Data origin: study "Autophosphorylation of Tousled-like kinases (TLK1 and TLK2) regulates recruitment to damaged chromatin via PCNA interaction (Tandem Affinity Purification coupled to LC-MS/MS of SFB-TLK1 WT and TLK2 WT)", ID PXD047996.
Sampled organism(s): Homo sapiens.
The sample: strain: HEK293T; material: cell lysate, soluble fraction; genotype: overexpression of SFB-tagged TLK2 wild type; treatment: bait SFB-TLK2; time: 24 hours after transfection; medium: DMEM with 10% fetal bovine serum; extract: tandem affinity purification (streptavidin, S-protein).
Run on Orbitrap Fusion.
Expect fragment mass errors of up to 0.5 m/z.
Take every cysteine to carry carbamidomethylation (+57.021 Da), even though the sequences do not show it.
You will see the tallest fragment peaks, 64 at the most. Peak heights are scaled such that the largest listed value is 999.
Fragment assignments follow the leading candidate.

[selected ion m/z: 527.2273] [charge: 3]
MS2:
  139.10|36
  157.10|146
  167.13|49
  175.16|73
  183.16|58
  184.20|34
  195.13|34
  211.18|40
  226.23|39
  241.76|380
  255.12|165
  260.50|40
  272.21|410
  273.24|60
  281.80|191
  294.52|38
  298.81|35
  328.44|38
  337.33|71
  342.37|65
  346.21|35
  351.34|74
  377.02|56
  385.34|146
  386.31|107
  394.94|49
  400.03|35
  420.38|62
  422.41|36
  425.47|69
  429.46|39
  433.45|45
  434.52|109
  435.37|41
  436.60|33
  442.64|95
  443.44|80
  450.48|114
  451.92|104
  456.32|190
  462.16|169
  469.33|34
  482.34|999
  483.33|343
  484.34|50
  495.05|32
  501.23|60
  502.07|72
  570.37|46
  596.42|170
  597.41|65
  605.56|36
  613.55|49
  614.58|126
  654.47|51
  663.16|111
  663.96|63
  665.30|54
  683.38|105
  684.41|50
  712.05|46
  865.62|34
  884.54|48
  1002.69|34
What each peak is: 175.16: y1+, 272.21: y2+, 385.34: y3+, 482.34: y4+, 241.76: y4++, 596.42: y5+, 683.38: y6+, 342.37: y6++, 663.16: y11++, 442.64: y11+++, 255.12: b2+, 865.62: y8-H3PO4+, 433.45: y8-H3PO4++, 462.16: b4-H2O+, 157.10: b2-H3PO4+ or y1-H2O+, 614.58: y11-H3PO4++ or y10++, 483.33: y4+ iso1, 597.41: y5+ iso1, 684.41: y6+ iso1
Potential peptides:
* SS(ph)PQHS(ph)LSNPLPR: 70%
* S(ph)SPQHS(ph)LSNPLPR: 20%
The peaks do not settle the modification site.